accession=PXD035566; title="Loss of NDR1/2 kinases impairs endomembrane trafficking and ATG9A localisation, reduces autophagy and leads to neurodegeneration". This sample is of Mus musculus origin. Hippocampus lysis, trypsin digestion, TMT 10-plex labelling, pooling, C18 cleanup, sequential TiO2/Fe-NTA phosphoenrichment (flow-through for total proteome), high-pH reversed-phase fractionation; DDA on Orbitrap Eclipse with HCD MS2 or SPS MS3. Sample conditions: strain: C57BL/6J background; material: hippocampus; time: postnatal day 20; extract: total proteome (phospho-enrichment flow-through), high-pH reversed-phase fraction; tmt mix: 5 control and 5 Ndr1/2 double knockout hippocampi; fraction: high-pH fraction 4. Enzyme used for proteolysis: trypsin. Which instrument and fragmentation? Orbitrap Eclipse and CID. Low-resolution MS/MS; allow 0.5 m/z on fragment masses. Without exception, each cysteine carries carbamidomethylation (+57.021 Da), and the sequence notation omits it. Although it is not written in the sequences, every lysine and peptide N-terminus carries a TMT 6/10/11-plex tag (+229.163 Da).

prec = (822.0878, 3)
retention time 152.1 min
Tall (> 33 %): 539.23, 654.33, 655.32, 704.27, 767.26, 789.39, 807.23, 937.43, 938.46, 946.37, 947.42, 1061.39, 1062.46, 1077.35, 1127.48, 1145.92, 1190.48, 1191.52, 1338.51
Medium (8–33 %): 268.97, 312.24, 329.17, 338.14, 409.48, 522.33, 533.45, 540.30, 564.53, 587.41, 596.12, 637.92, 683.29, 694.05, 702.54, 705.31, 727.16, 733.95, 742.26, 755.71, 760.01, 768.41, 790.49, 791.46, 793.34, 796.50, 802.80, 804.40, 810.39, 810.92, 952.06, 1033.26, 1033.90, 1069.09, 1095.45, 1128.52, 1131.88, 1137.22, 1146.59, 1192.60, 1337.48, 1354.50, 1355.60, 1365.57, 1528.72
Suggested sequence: VGFGNLEDEFW(kyn)LGLDNIHR (90%)
Matched intensity: 58%
Backbone bonds with an ion: 12 of 18
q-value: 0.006
Protein match: Tenascin-R (Tnr, Q8BYI9)
Order not fixed by the main ion series: G2-N5, L6-E7, L12-G13, N16-I17
Peak assignments: 329.17 (b1) | 539.23 (y4) | 540.30 (y4+i) | 564.53 (y9^2) | 596.12 (b9^2) | 637.92 (y10^2) | 654.33 (y5) | 702.54 (y11^2) | 704.27 (b5) | 760.01 (y12^2) | 767.26 (y6) | 768.41 (y6+i) | 789.39 (a6) | 937.43 (y8) | 938.46 (y8+i) | 946.37 (b7) | 947.42 (b7+i) | 1061.39 (b8) | 1077.35 (b17^2) | 1127.48 (y9) | 1128.52 (y9+i) | 1145.92 (b18^2) | 1190.48 (b9) | 1191.52 (b9+i) | 1337.48 (b10)